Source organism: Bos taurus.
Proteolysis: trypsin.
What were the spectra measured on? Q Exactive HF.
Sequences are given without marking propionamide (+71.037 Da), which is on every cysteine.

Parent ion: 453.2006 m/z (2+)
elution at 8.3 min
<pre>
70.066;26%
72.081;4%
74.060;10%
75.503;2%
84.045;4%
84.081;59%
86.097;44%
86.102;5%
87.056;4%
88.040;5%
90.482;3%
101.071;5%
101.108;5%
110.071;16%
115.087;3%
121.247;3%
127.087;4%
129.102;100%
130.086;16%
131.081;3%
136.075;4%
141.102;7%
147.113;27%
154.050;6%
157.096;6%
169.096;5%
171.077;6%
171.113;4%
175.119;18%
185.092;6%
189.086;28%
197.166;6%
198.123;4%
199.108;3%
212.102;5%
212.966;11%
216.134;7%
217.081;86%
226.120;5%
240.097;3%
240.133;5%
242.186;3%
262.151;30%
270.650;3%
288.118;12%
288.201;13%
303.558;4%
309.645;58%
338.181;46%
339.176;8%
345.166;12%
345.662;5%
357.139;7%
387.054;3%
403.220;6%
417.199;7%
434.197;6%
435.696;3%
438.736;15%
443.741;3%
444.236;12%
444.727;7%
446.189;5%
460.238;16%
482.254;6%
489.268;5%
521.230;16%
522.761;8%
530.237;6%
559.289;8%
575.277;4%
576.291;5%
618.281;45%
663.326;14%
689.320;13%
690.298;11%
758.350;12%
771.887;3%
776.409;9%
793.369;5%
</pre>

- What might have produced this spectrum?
  SEAPSGDSR
Probability correct: 99%

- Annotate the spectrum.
  immonium P at 70.066; immonium E-H2O at 84.045; immonium D at 88.040; y1 at 175.119; a2 at 189.086; b2 at 217.081; y2 at 262.151; b3 at 288.118; y6^2+ at 309.645; y7^2+ at 345.166; PSGD internal at 357.139; y4 at 434.197; y5 at 521.230; y6 at 618.281; y7 at 689.320

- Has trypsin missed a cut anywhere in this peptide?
  No, none.

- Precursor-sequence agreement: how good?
  We calculate m/z 453.2016, so the error is -2.2 ppm.